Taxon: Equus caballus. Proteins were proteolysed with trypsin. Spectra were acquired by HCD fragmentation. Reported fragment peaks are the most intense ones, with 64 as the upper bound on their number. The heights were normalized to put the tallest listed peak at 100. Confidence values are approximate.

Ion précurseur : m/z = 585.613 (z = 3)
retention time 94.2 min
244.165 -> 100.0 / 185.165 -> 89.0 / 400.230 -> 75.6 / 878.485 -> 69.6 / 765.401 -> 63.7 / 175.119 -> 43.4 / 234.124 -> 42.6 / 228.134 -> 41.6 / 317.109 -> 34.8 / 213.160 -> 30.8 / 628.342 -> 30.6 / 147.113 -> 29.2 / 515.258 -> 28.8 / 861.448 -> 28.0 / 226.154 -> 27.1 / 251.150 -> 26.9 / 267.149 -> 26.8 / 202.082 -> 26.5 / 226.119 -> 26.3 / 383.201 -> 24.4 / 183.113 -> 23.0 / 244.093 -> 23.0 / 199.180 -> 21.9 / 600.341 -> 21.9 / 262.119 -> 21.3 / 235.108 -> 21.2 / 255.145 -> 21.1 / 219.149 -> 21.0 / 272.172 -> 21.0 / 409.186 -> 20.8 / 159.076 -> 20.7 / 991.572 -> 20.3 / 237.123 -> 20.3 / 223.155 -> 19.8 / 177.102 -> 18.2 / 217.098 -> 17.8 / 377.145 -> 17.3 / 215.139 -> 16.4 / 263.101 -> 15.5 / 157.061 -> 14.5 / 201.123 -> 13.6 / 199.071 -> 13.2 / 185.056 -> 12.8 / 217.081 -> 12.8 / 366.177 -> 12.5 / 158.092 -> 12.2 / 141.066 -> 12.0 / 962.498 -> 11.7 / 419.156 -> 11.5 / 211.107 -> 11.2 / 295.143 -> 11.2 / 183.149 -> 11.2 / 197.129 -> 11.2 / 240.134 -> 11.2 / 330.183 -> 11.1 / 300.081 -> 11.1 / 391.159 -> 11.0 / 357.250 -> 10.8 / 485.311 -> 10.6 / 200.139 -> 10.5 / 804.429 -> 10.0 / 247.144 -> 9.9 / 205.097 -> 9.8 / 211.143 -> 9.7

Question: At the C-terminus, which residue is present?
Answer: Lysine, i.e. K.

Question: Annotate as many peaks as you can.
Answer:
  147.11 y1 +K
  244.17 y2 +P
  357.25 y3 +L
  485.31 y4 +Q
  600.34 y5 +D
  804.43 y7 +GF
  861.45 y8 +G
  962.50 y9 +T
  202.08 b2 +SN
  317.11 b3 +D
  226.15 y2-H2O
  185.06 b2-NH3
  300.08 b3-NH3
  262.12 internal GGF
  377.15 internal NDF
  391.16 internal FDQ

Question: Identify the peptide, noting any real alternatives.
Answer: SNDFSEITGGFDQLPK (99%)